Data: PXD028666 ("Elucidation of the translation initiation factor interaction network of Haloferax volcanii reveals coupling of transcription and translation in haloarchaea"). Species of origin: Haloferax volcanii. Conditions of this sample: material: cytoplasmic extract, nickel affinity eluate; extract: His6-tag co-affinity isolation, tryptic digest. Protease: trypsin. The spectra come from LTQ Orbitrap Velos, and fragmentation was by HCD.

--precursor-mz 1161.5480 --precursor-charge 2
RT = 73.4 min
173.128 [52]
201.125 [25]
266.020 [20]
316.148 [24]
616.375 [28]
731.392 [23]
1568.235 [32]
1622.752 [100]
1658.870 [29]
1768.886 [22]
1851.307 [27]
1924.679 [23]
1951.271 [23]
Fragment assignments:
616.375: y5
731.392: y6
1622.752: y14
201.125: b2
316.148: b3
173.128: a2
Leading candidate: TVDLDGVPEGYQAMDDREAIK - 0.90
Formula: C98H156N26O37S
Precursor error: -1.3 ppm
Explained intensity: 59%
Bonds covered: 5 of 20
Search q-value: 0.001
Neutral mass: 2321.081 Da